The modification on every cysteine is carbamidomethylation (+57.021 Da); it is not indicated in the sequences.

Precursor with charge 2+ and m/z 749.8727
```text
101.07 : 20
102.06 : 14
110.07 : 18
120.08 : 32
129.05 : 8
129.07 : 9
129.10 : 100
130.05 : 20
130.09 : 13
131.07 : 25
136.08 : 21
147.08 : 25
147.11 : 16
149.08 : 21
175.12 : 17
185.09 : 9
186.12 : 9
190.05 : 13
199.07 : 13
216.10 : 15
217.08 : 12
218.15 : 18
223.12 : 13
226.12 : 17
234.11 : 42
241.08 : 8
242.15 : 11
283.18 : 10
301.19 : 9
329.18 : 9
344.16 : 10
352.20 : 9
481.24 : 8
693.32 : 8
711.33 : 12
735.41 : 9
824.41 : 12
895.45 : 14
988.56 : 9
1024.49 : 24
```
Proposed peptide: TLHETELAELQSQ [99%]
PTMs: none | Chemical formula: C63H103N17O25 | Calculated mass: 1497.7311 Da | Error: -0.2 ppm | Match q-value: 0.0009 | From protein: Keratin, type II cytoskeletal 7 (Krt7, Q9DCV7) | Position in protein: 221-233 | Protein's organism: Mus musculus | Specificity: one end was not made by the enzyme | Order not fixed by the main ion series: T1-H3, T5-E6, L10-Q11
Labelled peaks:
  234.11 y2
  147.08 y1
  1024.49 b9
  101.07 imm. Q
  130.05 y1-NH3
  110.07 imm. H
  216.10 y2-H2O
  102.06 imm. E
  895.45 b8
  824.41 b7
  217.08 y2-NH3
  711.33 b6
  344.16 y3-H2O
  329.18 int(LQS)
  352.20 b3
  129.07 y1-H2O
  481.24 b4
  693.32 b6-H2O

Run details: The material is from Mus musculus. The sample: strain: Fh1-/- clone 1 cell line; material: cells; genotype: Fh1 knockout; time: 48 hours culture; extract: RIME immunoprecipitation, on-bead tryptic digest. Protease used: trypsin. Instrument: Q Exactive HF; fragmentation: HCD.